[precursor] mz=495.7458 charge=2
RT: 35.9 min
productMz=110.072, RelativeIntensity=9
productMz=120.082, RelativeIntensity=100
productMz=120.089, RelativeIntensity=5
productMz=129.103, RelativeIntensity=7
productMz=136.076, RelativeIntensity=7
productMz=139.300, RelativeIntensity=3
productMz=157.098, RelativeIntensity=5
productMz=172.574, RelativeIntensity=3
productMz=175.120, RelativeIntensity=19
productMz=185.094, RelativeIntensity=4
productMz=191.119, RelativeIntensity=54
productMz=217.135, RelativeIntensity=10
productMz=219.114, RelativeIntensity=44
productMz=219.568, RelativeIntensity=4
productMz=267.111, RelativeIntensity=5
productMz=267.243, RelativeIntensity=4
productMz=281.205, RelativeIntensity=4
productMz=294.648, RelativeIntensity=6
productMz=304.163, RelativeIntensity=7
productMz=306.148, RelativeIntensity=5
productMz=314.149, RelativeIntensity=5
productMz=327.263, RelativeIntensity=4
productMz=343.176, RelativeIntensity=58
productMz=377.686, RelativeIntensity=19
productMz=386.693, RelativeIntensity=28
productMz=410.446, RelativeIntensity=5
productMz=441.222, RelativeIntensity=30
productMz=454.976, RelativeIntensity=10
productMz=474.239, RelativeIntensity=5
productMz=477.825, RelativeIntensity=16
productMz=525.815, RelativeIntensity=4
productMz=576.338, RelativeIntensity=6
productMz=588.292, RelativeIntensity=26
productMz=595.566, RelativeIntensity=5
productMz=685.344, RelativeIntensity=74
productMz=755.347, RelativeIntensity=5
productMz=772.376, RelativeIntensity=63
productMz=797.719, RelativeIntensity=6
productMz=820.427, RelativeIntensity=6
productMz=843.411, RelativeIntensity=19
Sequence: FASPFHER
Estimated confidence: 0.99
Runners-up: -
Molecular formula: C46H63N13O12
Calculated mass: 989.4719 Da
Bonds covered: 7 of 7
From protein: Regulator of cell cycle RGCC (RGCC, Q9H4X1)
Taxon: Homo sapiens
Precursor neutral mass: 989.477 Da
Peak identities: {"imm(H)": 110.072, "imm(F)": 120.082, "internal SP-CO": 157.098, "y(1)": 175.120, "internal SP": 185.094, "a(2)": 191.119, "b(2)": 219.114, "internal HE": 267.111, "y(4)²⁺": 294.648, "y(2)": 304.163, "b(3)": 306.148, "y(5)²⁺": 343.176, "y(6)-H2O²⁺": 377.686, "y(6)²⁺": 386.693, "y(3)": 441.222, "y(4)": 588.292, "y(5)": 685.344, "y(6)-NH3": 755.347, "y(6)": 772.376, "y(7)": 843.411}

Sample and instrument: This sample is of Homo sapiens origin. Spectra were acquired by HCD fragmentation.